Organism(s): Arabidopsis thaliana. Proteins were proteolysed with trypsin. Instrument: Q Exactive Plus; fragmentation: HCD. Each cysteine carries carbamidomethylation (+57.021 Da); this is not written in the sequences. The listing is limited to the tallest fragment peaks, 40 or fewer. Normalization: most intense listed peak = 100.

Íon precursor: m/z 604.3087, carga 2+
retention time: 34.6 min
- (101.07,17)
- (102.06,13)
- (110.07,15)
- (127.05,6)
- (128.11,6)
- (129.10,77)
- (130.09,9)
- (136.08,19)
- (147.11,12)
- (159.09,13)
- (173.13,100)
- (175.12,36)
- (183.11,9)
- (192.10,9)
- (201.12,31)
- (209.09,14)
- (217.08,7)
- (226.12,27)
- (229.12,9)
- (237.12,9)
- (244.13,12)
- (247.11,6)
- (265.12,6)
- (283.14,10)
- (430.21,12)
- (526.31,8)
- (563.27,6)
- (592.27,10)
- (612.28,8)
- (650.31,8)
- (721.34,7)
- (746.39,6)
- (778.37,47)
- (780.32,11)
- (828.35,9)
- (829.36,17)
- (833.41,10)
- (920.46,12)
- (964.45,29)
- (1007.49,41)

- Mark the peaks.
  {"175.12": "y1 +R", "526.31": "y4 +HTL", "746.39": "y6 +GY", "833.41": "y7 +S", "920.46": "y8 +S", "1007.49": "y9 +S", "201.12": "b2 +TV", "183.11": "b2-H2O", "173.13": "a2", "110.07": "immonium H", "136.08": "immonium Y"}

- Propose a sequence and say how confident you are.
  TVSSSGYHTLR (prob. 99%)

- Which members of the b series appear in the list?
  b2.

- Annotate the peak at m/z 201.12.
  That peak, m/z 201.12, is b2: the first 2 residues (TV), charge 1+.

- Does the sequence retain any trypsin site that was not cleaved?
  Zero missed sites.

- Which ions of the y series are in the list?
  y1, y4, y6, y7, y8 and y9.